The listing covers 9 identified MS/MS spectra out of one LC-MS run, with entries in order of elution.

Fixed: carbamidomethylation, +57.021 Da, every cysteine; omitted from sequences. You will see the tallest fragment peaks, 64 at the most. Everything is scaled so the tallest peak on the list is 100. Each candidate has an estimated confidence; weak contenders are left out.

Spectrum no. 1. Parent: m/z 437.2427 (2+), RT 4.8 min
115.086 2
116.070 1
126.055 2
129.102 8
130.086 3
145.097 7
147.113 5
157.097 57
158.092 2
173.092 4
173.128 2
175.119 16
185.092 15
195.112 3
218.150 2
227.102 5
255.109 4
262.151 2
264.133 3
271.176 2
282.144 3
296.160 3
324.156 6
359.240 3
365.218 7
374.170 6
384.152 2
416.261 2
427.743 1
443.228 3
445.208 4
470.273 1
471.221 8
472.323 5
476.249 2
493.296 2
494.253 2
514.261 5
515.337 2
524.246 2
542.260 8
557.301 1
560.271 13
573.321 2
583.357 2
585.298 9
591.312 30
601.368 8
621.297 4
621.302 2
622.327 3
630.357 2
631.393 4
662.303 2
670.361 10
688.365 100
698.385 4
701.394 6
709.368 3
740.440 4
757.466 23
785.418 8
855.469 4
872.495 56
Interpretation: TAADVIQR (prob. 90%)
Measured neutral mass: 872.471 Da
Marked peaks: y1 (175.119) | y3 (416.261) | y5 (630.357) | y6 (701.394) | b2 (173.092) | y1-NH3 (158.092) | a2 (145.097)
Probably mixed in: SPPPEFAK, charge 2, m/z 436.73; its peaks: y1 (147.113) | b2 (185.092) | y2 (218.150) | b3 (282.144) | y3 (365.218) | y5 (591.312) | y6 (688.365) | y7 (785.418)

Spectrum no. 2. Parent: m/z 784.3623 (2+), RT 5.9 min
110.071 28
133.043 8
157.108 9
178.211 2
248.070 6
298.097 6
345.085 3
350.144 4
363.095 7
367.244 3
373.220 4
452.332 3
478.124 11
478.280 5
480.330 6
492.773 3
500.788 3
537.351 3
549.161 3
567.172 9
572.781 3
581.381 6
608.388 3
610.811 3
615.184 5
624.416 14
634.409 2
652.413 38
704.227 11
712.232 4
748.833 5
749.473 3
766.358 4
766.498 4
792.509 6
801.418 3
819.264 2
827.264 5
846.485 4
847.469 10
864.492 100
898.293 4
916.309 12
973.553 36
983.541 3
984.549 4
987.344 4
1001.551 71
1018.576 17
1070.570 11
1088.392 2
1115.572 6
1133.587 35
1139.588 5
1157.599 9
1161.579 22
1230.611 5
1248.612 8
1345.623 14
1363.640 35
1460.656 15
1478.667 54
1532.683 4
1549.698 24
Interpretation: RPLLTAPDHCSDDA (prob. 99%)
Measured neutral mass: 1566.710 Da
Marked peaks: y5 (567.172) | y6 (704.227) | y8 (916.309) | y9 (987.344) | y10 (1088.392) | b3 (367.244) | b4 (480.330) | b5 (581.381) | b6 (652.413) | b8 (864.492) | b9 (1001.551) | b10 (1161.579) | b11 (1248.612) | b12 (1363.640) | b13 (1478.667) | y5-H2O (549.161) | y8-H2O (898.293) | b8-H2O (846.485) | b8-NH3 (847.469) | b9-H2O (983.541) | b10-NH3^2 (572.781) | b11-H2O (1230.611) | b12-H2O (1345.623) | b13-H2O (1460.656) | a4 (452.332) | a6 (624.416) | a9 (973.553) | a10 (1133.587) | internal-CS (248.070) | internal-HC (298.097) | internal-CSD-H2O (345.085) | internal-PDH (350.144) | internal-CSD (363.095) | internal-CSDD (478.124) | internal-PDHCSD (712.232) | immonium H (110.071) | immonium C(cam) (133.043)

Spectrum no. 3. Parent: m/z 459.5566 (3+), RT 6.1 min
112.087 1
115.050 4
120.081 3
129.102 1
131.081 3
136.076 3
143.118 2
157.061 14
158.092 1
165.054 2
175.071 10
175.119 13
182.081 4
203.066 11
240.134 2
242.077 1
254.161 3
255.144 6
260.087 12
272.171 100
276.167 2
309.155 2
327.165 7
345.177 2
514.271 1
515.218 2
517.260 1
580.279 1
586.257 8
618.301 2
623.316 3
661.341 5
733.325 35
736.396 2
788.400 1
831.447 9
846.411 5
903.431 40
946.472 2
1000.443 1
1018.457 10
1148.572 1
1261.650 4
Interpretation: SDGLFAQDRDPR (prob. 90%)
Measured neutral mass: 1375.648 Da
Marked peaks: y1 (175.119) | y2 (272.171) | b2 (203.066) | b3 (260.087) | y1-NH3 (158.092) | y2-H2O (254.161) | y2-NH3 (255.144) | b3-H2O (242.077) | a2 (175.071) | internal-QDRD (515.218) | immonium R-NH3 (112.087) | immonium F (120.081)

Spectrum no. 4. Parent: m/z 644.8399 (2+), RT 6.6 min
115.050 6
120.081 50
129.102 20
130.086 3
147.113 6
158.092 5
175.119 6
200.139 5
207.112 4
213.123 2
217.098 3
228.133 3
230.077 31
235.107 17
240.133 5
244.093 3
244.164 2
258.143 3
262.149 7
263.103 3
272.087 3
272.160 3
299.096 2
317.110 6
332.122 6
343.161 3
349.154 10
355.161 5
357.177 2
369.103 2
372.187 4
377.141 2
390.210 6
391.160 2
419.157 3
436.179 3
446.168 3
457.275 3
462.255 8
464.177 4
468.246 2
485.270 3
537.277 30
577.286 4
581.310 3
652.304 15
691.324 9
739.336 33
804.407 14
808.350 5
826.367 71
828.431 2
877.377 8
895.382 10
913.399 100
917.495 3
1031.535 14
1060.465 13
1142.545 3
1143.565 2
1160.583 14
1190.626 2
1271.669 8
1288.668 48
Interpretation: KENIINDLSDK (prob. 90%)
Measured neutral mass: 1287.665 Da
Marked peaks: y1 (147.113) | y4 (462.255) | y5 (577.286) | y6 (691.324) | y7 (804.407) | y8 (917.495) | y9 (1031.535) | y10 (1160.583) | b2 (258.143) | b3 (372.187) | b4 (485.270) | y1-H2O (129.102) | y1-NH3 (130.086) | y10-NH3 (1143.565) | b2-H2O (240.133) | b3-NH3 (355.161) | b4-NH3 (468.246) | a4 (457.275) | p (1288.668)

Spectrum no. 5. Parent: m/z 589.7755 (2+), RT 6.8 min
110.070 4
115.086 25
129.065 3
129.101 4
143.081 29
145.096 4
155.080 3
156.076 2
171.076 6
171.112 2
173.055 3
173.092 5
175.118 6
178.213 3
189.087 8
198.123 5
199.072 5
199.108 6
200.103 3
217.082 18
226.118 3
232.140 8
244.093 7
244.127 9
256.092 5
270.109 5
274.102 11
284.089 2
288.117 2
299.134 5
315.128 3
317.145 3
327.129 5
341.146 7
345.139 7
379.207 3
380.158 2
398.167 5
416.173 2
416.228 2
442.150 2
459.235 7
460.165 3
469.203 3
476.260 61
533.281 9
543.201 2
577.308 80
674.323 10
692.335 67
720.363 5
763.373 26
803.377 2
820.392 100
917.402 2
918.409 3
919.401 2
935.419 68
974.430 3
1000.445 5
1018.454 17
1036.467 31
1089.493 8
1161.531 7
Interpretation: AATDGADTPFGR (prob. 99%)
Measured neutral mass: 1177.536 Da
Marked peaks: y1 (175.118) | y2 (232.140) | y3 (379.207) | y4 (476.260) | y5 (577.308) | y6 (692.335) | y7 (763.373) | y8 (820.392) | y9 (935.419) | y10 (1036.467) | b2 (143.081) | b3 (244.127) | b5 (416.173) | y4-NH3 (459.235) | y6-H2O (674.323) | y9-H2O (917.402) | y10-H2O (1018.454) | y11-H2O (1089.493) | b3-H2O (226.118) | b4-H2O (341.146) | b5-H2O (398.167) | b6-H2O (469.203) | a2 (115.086) | internal-GA (129.065) | internal-AT-CO (145.096) | internal-AT-H2O (155.080) | internal-TP-CO (171.112) | internal-DG (173.055) | internal-AT (173.092) | internal-TD-CO (189.087) | internal-TD-H2O (199.072) | internal-TP (199.108) | internal-TD (217.082) | internal-DGA (244.093) | internal-TDG-H2O (256.092) | internal-ATD-H2O (270.109) | internal-TDG (274.102) | internal-ATD (288.117) | internal-ATDG (345.139)

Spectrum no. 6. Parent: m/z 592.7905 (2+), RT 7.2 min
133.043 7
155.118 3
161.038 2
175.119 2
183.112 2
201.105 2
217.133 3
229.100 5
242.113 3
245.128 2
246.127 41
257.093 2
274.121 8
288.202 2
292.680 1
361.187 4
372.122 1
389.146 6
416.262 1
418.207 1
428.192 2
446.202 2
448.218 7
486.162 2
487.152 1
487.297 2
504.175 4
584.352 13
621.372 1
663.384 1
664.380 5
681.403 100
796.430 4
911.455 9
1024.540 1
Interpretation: CLDDPPAQIR (prob. 99%)
Measured neutral mass: 1183.566 Da
Marked peaks: y1 (175.119) | y2 (288.202) | y3 (416.262) | y4 (487.297) | y5 (584.352) | y5^2 (292.680) | y6 (681.403) | y7 (796.430) | y8 (911.455) | y9 (1024.540) | b2 (274.121) | b3 (389.146) | b4 (504.175) | y6-NH3 (664.380) | b4-H2O (486.162) | a1 (133.043) | a2 (246.127)

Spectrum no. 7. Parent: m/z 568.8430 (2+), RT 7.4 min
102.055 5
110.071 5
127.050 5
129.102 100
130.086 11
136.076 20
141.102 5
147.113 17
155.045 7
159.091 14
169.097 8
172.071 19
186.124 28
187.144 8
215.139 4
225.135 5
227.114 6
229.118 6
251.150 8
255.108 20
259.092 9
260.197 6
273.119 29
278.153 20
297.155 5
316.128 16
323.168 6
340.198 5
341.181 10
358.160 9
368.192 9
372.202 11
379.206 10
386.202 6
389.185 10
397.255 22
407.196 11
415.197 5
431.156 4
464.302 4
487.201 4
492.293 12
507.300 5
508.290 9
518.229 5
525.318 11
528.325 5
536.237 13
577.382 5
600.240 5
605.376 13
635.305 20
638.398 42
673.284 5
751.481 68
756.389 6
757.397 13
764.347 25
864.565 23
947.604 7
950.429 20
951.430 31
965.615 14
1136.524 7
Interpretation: GNTLLLQHLK (prob. 99%)
Measured neutral mass: 1135.671 Da
Marked peaks: y1 (147.113) | y2 (260.197) | y3 (397.255) | y4 (525.318) | y5 (638.398) | y6 (751.481) | y7 (864.565) | y8 (965.615) | b2 (172.071) | b3 (273.119) | b4 (386.202) | y1-H2O (129.102) | y1-NH3 (130.086) | y4-H2O (507.300) | y4-NH3 (508.290) | y8-H2O (947.604) | b2-NH3 (155.045) | b3-H2O (255.108) | b4-H2O (368.192) | internal-LQH (379.206) | internal-LLQH (492.293) | immonium H (110.071)

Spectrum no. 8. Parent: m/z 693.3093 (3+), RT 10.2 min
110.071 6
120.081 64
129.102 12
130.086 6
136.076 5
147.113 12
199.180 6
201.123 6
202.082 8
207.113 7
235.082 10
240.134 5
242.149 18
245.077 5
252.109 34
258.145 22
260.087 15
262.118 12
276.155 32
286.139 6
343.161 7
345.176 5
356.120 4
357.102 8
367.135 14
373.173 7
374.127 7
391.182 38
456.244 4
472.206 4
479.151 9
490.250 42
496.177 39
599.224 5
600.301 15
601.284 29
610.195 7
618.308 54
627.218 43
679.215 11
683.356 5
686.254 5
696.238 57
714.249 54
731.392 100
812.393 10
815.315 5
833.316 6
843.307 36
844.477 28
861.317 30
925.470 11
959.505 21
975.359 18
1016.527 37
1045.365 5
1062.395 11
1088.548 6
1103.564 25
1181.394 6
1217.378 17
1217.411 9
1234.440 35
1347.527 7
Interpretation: NHDEMSFNSGDIIQVDEK (prob. 99%)
Measured neutral mass: 2076.906 Da
Marked peaks: y1 (147.113) | y2 (276.155) | y3 (391.182) | y4 (490.250) | y5 (618.308) | y6 (731.392) | y7 (844.477) | y8 (959.505) | y9 (1016.527) | y10 (1103.564) | b2 (252.109) | b3 (367.135) | b4 (496.177) | b5 (627.218) | b6 (714.249) | b7 (861.317) | b8 (975.359) | b9 (1062.395) | b11 (1234.440) | b12 (1347.527) | y1-H2O (129.102) | y1-NH3 (130.086) | y2-H2O (258.145) | y3-H2O (373.173) | y5-H2O (600.301) | y5-NH3 (601.284) | b2-NH3 (235.082) | b4-NH3 (479.151) | b5-NH3 (610.195) | b6-H2O (696.238) | b7-H2O (843.307) | b9-NH3 (1045.365) | b11-NH3 (1217.411) | a5 (599.224) | a6 (686.254) | internal-NS (202.082) | internal-IQ (242.149) | internal-DE (245.077) | internal-SGD (260.087) | internal-FN (262.118) | internal-GDI (286.139) | internal-QVD (343.161) | internal-NSGD (374.127) | internal-IQVD (456.244) | internal-QVDE (472.206) | immonium H (110.071) | immonium F (120.081)

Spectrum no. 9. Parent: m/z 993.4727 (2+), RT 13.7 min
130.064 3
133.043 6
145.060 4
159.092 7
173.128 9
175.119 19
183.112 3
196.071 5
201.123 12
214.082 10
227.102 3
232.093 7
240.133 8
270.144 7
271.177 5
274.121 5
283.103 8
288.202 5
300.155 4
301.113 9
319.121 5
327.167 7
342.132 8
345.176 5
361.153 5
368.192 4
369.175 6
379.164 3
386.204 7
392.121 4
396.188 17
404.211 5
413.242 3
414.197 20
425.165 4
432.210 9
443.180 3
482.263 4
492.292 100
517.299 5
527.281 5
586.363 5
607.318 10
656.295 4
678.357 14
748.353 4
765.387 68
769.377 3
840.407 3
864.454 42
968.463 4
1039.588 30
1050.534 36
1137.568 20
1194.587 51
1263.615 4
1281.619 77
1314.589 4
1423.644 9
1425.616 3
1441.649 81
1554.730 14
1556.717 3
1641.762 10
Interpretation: LSGSSLCSGSWVSADGFLR (prob. 99%)
Measured neutral mass: 1984.931 Da
Marked peaks: y1 (175.119) | y2 (288.202) | y4 (492.292) | y5 (607.318) | y6 (678.357) | y7 (765.387) | y8 (864.454) | y9 (1050.534) | y10 (1137.568) | y11 (1194.587) | y12 (1281.619) | y13 (1441.649) | y14 (1554.730) | y15 (1641.762) | b2 (201.123) | b4 (345.176) | b5 (432.210) | y2-NH3 (271.177) | y7-NH3 (748.353) | y12-H2O (1263.615) | y13-H2O (1423.644) | b2-H2O (183.112) | b3-H2O (240.133) | b4-H2O (327.167) | b5-H2O (414.197) | b6-H2O (527.281) | a2 (173.128) | a5 (404.211) | internal-SG (145.060) | internal-SGS-H2O (214.082) | internal-SGS (232.093) | internal-LC (274.121) | internal-SGSS (319.121) | internal-SLC (361.153) | internal-CSGS (392.121) | immonium C(cam) (133.043) | immonium W (159.092)

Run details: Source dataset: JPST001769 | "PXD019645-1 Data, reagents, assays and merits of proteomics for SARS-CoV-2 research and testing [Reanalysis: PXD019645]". Cleaved with trypsin. Data acquired on Orbitrap Fusion Lumos.